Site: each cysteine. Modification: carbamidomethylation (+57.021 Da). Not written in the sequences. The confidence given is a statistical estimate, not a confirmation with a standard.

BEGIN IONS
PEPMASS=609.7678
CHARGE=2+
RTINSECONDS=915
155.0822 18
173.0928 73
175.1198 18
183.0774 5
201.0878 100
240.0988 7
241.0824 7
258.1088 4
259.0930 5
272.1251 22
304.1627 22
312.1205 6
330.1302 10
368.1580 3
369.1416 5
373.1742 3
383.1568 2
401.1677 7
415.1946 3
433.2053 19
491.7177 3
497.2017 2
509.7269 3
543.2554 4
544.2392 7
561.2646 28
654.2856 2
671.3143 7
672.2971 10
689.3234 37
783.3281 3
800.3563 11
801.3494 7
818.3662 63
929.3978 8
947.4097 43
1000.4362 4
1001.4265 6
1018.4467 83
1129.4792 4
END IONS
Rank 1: AEASSDPGAEER
Probability correct: 0.99
Elemental formula: C47H75N15O23
Theoretical neutral mass: 1217.5160 Da
Explained intensity: 75%
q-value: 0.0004
Source protein: Lymphocyte-specific protein 1 (LSP1, P33241)
Location: 2-13
Precursor neutral mass: 1217.521 Da
Order taken from the database: A1-E2, S4-P7, G8-A9
Ion assignments:
ion	m/z
b2	201.0878
y10	1018.4467
a2	173.0928
y9	947.4097
y5	561.2646
y2	304.1627
b3	272.1251
y3	433.2053
PG internal	155.0822
y1	175.1198
AEE internal	330.1302
y9-H2O	929.3978
GAE-H2O internal	240.0988
EE-H2O internal	241.0824
y5-NH3	544.2392
AEE-H2O internal	312.1205
y10-NH3	1001.4265
b2-H2O	183.0774
EE internal	259.0930
GAE internal	258.1088
y10-H2O	1000.4362
y5-H2O	543.2554
y11-H2O	1129.4792
y10^2	509.7269
y3-H2O	415.1946

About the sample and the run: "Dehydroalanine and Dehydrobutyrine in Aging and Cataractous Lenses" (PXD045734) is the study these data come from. Taxonomy: Homo sapiens. The sample: material: lens fiber cells; extract: urea-insoluble fraction; lens region: inner nucleus. The proteins underwent trypsin digestion. Fragmentation was carried out by HCD, with Q Exactive as the instrument.